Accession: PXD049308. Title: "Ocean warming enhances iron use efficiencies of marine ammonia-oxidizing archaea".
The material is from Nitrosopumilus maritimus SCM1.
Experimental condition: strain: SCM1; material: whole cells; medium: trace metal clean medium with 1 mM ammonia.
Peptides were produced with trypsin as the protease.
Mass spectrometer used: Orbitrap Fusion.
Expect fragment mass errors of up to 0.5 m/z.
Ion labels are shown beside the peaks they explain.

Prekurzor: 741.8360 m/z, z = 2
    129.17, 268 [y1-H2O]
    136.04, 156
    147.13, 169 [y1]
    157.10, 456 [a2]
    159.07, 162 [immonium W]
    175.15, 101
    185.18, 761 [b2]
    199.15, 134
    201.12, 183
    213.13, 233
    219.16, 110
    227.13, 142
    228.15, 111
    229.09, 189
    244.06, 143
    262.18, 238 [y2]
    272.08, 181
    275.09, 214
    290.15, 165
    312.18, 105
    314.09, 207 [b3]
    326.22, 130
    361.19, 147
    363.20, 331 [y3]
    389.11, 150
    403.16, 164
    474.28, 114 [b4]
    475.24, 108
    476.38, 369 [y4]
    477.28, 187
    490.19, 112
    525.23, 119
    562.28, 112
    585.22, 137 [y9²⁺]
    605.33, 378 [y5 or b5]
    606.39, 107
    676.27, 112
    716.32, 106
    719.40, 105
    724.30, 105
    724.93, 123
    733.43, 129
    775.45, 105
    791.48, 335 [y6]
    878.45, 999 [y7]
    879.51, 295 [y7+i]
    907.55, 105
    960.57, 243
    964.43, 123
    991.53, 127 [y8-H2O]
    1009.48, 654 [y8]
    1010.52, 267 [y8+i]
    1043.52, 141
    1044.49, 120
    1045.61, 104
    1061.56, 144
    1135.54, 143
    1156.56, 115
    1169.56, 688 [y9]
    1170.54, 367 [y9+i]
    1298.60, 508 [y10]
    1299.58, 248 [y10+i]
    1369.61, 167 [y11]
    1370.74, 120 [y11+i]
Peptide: LAEC[Carbamidomethyl]MSWELTDK, probability 99%
Modifications: carbamidomethylation on C4 | Molecular formula: C63H99N15O22S2 | Calculated monoisotopic mass: 1481.6531 Da | Mass error: +3.0 ppm | Share of listed intensity explained: 60% | Organism: Nitrosopumilus maritimus | Neutral mass: 1481.657 Da